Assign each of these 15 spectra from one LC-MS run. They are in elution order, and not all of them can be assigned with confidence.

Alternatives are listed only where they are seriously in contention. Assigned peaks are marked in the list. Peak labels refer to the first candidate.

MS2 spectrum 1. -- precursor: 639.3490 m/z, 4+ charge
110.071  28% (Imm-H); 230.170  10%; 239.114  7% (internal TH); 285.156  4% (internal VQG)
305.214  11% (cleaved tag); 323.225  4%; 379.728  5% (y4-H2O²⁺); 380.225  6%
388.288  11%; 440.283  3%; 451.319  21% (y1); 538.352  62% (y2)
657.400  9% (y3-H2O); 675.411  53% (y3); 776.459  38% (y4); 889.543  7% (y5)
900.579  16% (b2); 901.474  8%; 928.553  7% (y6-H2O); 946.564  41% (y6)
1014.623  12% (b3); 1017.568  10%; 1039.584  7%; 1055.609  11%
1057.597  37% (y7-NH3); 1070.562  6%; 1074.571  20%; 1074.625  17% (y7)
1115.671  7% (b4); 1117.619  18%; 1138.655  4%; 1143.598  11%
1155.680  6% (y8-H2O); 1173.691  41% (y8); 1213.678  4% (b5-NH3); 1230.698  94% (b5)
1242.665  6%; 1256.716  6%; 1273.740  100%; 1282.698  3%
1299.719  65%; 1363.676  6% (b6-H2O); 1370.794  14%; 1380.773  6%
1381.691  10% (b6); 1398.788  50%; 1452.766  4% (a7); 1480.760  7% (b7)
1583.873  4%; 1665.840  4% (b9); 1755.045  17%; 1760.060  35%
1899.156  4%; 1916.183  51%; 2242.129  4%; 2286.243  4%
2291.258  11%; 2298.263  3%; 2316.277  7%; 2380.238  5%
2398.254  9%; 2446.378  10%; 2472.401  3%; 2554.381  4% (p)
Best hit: (+304.21)-K(+304.21)YNTDC(+47.98)VQGLTHSK(+304.21)
Match confidence: high

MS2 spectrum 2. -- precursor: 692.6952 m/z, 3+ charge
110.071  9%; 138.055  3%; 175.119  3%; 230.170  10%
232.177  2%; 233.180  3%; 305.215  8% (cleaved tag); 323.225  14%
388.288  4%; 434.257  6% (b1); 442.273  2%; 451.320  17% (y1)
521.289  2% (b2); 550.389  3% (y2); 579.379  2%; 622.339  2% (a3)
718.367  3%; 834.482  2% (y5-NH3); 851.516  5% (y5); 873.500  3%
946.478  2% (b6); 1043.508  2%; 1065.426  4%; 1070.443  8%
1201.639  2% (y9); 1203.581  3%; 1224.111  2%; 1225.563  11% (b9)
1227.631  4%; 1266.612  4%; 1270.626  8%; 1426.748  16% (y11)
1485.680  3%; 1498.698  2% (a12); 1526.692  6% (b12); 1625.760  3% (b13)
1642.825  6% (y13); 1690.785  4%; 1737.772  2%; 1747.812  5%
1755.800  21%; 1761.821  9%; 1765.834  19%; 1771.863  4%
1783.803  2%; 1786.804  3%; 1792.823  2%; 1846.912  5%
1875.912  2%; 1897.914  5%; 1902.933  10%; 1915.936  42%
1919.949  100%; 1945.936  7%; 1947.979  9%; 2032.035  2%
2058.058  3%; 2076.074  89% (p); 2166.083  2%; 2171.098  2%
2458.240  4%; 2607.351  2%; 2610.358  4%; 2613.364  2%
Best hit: (+304.21)-ESEPQAAADATEVK(+304.21) with a sodium ion in place of a proton (+21.982 Da) (unlocalised)
Match confidence: high

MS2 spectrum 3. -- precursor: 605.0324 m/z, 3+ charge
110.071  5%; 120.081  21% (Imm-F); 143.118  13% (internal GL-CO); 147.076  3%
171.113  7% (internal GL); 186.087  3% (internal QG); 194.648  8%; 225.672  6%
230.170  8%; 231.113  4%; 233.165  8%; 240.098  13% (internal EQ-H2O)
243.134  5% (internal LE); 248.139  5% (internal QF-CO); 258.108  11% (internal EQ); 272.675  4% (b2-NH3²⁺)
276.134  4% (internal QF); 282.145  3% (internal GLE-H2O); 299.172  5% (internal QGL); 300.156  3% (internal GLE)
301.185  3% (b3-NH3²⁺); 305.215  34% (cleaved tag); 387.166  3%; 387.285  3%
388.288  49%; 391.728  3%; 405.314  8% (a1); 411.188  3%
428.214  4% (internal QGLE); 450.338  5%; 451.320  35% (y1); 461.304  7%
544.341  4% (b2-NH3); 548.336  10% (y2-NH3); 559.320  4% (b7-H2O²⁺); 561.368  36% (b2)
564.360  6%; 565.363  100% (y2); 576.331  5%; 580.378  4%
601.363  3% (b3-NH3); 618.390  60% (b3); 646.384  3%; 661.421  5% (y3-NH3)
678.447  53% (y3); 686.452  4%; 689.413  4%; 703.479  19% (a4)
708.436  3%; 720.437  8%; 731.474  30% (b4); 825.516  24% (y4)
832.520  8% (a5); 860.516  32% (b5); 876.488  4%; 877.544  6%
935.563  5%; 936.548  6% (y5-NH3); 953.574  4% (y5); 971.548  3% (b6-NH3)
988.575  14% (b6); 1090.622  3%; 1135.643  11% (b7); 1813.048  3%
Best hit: K(+304.21)QGLEQFINK(+304.21)
Match confidence: high
Runners-up: (+304.21)-KQGLEQFINK(+304.21) (very low)
Too few site-determining ions to place the modification firmly.

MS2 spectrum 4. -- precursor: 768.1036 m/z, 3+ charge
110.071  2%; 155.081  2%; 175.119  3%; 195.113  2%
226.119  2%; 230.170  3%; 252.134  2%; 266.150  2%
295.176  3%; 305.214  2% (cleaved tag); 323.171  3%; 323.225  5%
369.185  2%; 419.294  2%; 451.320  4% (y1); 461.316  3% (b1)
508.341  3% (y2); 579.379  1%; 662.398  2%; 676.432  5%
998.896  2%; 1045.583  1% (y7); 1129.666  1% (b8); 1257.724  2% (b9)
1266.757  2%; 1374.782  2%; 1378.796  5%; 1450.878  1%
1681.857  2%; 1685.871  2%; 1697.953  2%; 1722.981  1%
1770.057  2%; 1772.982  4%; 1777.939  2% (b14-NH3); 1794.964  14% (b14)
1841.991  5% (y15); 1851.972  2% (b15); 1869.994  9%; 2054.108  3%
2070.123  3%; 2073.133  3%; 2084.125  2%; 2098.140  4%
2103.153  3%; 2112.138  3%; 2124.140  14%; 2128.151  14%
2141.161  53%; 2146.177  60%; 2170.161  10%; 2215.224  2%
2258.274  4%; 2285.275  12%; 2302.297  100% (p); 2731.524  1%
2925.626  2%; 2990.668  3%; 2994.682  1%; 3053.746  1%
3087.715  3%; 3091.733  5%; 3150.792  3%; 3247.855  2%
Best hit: (+304.21)-RPNSGSLIQVVTTDGK(+304.21) plus a sodium ion in place of a proton (+21.982 Da), site not determined
Match confidence: very low

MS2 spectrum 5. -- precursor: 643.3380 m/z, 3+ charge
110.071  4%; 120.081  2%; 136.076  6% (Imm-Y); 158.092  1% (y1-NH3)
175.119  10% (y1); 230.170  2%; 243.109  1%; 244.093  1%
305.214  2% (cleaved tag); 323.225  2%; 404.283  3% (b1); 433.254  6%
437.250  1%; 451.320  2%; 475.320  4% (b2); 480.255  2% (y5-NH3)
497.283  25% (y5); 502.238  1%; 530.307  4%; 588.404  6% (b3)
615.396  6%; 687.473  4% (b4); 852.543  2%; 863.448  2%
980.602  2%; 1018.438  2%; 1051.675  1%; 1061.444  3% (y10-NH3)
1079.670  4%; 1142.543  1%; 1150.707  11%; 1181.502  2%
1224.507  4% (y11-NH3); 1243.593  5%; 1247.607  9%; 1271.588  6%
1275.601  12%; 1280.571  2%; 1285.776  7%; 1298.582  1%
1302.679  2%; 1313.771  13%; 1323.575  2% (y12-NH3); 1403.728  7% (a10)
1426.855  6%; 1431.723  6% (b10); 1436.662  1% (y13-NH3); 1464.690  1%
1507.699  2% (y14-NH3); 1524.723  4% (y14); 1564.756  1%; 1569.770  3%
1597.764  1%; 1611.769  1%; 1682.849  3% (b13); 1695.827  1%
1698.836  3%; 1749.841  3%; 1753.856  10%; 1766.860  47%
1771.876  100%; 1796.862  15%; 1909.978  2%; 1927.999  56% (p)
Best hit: (+304.21)-VALVYGQMNEPPGAR plus a sodium ion in place of a proton (+21.982 Da), site not determined
Match confidence: high

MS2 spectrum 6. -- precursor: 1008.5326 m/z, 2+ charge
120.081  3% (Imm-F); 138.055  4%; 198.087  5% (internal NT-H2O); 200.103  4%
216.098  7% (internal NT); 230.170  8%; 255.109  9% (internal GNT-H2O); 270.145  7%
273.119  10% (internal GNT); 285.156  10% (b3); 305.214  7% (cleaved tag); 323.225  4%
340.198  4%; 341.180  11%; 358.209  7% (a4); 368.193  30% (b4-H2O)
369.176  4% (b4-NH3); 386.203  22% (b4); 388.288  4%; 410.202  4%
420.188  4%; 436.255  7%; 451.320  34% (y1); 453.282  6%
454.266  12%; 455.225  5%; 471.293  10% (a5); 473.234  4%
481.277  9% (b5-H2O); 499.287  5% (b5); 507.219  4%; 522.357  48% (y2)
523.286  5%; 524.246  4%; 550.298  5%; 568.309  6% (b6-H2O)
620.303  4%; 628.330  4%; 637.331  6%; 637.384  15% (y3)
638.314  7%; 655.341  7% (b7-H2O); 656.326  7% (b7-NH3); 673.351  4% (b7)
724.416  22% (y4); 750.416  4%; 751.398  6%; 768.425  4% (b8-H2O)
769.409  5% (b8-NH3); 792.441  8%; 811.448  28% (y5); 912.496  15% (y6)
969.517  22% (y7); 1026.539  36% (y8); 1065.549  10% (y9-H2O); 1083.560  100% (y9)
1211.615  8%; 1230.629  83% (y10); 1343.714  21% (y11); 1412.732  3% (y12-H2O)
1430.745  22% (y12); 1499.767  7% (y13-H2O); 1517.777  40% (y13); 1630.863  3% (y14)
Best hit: LGNTISSLFGGGTSSDAK(+304.21)
Match confidence: very high

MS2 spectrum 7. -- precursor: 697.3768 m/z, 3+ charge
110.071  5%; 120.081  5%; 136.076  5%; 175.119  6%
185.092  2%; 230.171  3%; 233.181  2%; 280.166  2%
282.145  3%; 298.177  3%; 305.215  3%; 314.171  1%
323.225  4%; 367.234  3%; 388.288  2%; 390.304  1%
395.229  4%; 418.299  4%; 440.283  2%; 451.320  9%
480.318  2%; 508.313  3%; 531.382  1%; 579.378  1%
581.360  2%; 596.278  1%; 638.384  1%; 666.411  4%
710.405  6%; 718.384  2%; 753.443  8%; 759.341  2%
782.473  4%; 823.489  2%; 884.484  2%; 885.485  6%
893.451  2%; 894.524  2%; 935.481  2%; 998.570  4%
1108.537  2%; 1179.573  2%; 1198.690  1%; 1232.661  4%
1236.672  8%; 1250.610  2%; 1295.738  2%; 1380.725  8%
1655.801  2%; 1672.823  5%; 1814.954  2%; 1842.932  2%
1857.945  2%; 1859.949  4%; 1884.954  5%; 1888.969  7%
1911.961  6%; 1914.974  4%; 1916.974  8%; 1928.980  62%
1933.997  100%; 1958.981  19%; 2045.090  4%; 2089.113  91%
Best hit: no reliable match

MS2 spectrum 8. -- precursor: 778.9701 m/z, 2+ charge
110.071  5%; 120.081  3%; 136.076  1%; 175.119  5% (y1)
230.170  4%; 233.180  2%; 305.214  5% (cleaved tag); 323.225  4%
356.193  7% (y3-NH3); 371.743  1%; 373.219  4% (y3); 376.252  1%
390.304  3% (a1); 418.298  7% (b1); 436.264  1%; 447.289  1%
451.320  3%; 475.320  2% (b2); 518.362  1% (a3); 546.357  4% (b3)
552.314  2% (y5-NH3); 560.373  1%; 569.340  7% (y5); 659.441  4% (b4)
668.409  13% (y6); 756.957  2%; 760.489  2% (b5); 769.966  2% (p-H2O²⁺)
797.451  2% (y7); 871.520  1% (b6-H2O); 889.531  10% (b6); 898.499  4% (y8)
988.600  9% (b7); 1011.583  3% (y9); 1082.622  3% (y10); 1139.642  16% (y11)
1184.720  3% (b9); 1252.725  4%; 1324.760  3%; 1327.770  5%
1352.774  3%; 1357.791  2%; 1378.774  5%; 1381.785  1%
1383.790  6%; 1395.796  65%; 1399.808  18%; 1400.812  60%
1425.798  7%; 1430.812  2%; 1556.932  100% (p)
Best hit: (+304.21)-LGALTEVPVPTR
Match confidence: very high

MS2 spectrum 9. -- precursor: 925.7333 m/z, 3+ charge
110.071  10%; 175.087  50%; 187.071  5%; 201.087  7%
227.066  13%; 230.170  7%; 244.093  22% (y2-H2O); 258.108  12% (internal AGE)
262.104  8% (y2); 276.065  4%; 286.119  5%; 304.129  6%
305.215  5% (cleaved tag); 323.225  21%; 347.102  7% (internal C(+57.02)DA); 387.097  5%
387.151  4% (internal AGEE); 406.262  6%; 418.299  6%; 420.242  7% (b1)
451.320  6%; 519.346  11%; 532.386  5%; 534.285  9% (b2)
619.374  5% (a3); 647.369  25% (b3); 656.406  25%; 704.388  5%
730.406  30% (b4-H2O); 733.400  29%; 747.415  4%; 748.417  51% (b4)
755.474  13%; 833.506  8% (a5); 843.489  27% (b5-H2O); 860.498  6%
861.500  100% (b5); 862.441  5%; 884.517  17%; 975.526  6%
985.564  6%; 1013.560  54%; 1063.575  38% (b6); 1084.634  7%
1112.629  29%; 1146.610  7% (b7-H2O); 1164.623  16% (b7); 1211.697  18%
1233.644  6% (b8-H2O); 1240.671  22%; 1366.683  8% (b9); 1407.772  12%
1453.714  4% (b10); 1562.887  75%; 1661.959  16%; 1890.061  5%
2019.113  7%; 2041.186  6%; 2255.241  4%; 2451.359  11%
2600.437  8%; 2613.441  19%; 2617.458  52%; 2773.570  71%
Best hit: (+304.21)-DNLTLW(+15.99)TSDSAGEEC(+57.02)DAAEGAEN
Match confidence: low

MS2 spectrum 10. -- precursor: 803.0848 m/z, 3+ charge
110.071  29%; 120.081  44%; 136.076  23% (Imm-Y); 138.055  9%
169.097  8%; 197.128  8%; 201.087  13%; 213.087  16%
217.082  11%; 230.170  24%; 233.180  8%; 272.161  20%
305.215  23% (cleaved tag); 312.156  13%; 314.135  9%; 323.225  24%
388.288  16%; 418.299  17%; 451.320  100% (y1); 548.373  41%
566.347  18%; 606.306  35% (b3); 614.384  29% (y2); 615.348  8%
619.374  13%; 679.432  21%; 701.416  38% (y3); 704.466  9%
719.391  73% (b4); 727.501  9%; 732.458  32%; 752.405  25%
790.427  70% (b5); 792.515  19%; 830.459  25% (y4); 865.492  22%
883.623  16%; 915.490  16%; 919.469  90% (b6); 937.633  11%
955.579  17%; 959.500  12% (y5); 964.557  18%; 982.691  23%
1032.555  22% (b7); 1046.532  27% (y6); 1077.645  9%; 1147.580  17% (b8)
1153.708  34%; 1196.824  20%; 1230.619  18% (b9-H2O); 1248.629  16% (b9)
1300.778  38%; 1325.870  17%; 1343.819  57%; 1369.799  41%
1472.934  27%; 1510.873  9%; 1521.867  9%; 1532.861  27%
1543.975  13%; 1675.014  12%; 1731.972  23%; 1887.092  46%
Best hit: (+304.21)-DDAIAELDTLSEESYK(+304.21)
Match confidence: very high

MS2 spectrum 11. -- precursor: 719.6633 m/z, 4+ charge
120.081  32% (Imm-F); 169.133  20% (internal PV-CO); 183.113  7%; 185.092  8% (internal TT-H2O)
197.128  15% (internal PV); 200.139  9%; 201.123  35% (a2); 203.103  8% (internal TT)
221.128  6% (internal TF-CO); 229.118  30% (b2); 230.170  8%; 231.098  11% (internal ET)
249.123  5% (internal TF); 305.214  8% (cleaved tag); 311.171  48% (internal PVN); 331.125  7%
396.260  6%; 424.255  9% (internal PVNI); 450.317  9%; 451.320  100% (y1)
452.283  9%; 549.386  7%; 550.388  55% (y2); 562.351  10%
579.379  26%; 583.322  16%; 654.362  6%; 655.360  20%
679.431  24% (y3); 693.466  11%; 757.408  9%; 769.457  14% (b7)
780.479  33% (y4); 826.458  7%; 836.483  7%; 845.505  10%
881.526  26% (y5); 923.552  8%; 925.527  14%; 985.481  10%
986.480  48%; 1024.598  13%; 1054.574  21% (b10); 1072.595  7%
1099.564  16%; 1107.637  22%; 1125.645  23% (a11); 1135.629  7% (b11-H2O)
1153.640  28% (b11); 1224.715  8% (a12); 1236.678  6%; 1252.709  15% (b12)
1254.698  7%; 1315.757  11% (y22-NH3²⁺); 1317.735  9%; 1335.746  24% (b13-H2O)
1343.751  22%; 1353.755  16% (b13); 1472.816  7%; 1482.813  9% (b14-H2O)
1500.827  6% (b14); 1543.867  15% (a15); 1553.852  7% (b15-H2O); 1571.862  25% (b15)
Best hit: VETGILRPGMVVTFAPVNITTEVK(+304.21)
Match confidence: very high

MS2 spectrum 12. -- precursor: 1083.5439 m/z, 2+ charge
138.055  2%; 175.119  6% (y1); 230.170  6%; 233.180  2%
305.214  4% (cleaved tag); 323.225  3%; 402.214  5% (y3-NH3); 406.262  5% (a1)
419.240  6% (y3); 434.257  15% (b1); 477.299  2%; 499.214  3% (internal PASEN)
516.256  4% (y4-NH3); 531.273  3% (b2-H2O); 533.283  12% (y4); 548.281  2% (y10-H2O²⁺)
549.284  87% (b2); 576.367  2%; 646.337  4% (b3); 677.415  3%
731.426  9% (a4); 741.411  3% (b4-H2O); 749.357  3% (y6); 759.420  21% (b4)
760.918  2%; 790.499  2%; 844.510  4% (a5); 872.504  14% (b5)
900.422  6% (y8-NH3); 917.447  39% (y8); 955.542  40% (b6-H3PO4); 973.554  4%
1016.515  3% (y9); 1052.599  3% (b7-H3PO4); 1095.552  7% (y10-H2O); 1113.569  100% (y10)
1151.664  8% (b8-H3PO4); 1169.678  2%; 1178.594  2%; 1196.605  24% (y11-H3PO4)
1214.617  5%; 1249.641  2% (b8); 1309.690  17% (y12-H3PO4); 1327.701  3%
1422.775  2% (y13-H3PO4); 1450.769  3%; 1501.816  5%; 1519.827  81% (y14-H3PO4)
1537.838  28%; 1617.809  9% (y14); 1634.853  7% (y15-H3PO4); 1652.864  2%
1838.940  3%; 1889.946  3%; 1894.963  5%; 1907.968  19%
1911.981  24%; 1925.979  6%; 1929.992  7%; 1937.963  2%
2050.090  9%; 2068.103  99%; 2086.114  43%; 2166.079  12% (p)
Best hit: (+304.21)-EDPLLT(+79.97)PVPASENPFR
Match confidence: very high

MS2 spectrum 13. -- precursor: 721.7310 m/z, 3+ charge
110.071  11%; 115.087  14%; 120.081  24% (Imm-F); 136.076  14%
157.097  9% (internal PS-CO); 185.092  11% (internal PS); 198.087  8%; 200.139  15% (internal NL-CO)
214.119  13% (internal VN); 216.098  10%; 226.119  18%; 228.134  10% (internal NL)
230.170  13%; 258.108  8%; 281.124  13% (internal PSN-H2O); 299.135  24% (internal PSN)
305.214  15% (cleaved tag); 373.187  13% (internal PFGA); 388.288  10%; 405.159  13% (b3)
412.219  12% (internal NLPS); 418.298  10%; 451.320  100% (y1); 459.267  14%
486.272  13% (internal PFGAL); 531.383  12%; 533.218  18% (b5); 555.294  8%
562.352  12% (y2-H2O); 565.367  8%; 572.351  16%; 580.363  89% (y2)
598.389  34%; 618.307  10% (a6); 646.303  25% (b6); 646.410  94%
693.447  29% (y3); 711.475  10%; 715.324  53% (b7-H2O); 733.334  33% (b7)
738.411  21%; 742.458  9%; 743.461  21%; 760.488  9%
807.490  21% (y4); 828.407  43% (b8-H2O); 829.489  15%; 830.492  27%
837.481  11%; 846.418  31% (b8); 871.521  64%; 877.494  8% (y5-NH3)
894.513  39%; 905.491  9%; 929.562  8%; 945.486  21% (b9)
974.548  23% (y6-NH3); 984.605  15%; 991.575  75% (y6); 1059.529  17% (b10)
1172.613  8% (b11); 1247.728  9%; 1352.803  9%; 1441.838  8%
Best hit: C(+57.02)PFGALSIVNLPSNLEK(+304.21)
Match confidence: very high

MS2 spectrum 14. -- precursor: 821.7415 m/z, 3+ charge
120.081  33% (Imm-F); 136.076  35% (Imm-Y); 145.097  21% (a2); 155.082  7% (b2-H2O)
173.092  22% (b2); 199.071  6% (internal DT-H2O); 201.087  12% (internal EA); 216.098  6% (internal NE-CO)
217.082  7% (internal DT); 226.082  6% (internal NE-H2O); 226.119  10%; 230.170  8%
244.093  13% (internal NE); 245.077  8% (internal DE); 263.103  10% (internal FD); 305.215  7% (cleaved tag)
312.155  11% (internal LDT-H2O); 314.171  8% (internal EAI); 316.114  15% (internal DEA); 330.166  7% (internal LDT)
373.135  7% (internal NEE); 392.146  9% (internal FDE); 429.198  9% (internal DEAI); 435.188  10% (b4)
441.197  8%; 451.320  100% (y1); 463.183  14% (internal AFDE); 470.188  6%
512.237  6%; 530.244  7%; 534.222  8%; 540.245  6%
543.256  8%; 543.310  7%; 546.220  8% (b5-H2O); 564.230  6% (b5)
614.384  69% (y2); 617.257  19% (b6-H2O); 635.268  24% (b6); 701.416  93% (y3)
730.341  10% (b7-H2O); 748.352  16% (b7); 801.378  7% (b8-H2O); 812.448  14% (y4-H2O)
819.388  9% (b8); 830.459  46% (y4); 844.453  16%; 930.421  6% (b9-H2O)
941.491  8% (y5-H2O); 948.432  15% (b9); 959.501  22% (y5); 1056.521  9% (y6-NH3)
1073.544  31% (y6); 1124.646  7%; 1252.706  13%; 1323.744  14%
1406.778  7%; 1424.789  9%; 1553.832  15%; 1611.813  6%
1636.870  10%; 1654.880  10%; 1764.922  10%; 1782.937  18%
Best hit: TAFDEAIAELDTLNEESYK(+304.21)
Match confidence: very high

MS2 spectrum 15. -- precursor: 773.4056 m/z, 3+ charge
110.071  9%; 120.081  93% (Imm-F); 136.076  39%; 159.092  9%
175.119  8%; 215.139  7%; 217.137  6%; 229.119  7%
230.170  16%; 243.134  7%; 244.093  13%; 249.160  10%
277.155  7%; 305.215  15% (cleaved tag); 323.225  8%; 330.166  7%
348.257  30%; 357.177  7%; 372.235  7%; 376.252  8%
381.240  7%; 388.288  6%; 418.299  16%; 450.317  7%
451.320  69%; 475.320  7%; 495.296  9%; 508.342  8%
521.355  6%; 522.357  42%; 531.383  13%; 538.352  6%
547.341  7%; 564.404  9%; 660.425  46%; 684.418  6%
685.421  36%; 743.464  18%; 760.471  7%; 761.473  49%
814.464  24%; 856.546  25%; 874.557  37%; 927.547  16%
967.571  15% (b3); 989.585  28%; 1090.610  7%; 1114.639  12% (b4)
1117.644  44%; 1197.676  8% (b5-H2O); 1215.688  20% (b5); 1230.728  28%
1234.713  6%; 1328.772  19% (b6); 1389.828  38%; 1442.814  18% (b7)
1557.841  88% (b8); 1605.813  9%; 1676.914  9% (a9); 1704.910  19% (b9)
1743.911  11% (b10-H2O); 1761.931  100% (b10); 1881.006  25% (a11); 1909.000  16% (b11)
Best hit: (+304.21)-DK(+304.21)DFTLNDFGFMIF
Match confidence: very high

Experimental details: Derived from Rattus norvegicus. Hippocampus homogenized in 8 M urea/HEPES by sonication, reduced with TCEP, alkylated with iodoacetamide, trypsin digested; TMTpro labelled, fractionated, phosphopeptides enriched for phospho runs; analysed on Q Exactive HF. The sample: material: hippocampus; time: young adult (8 weeks old at start); tmt mix: ethanol gavage and water gavage rats; fraction: 9. Enzymatic digestion was performed using trypsin. Which instrument? Q Exactive HF.